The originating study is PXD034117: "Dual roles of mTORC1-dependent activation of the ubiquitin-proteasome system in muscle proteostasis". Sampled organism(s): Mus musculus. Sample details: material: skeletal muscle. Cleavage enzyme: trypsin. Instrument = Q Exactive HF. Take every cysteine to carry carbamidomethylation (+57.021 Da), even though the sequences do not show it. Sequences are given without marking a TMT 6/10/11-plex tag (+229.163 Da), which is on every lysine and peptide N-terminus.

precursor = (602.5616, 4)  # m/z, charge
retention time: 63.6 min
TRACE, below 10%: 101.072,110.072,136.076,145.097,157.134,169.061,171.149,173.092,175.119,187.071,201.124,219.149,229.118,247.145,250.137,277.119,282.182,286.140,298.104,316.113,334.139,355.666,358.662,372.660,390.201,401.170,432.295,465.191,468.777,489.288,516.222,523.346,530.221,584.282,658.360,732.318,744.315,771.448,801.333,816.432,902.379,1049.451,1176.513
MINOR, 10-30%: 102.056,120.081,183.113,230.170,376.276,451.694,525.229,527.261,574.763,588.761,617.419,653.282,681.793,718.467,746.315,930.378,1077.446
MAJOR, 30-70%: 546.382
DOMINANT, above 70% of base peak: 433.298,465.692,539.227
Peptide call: CHGCGEFVEGEVVTALGK
Confidence in the match: confident, 99%
Modifications: only the fixed ones; Chemical formula: C98[13C]8H169N25[15N]2O32S2; Calculated mass: 2406.2077 Da; Precursor mass error: +4.0 ppm; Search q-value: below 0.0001
Peak annotations: E immonium (102.056), H immonium (110.072), F immonium (120.081), internal TA-CO (145.097), internal GE-H2O (169.061), internal TA (173.092), internal VT-H2O (183.113), internal GE (187.071), internal VT (201.124), internal FV-CO (219.149), internal VE (229.118), whole tag (230.170), internal FV (247.145), internal EF (277.119), internal VEG (286.140), internal EGE-H2O (298.104), internal EGE (316.113), internal GEF (334.139), b4++ (372.660), y1+ (376.276), b1+ (390.201), b5++ (401.170), y2+ (433.298), b6++ (465.692), b2+ (527.261), b7-H2O++ (530.221), b7++ (539.227), y3+ (546.382), b3+ (584.282), b8++ (588.761), y4+ (617.419), b9++ (653.282), b10++ (681.793), y5+ (718.467), b4+ (744.315), b11++ (746.315), b5+ (801.333), a6+ (902.379), b6+ (930.378), a7+ (1049.451), b7+ (1077.446), b8+ (1176.513)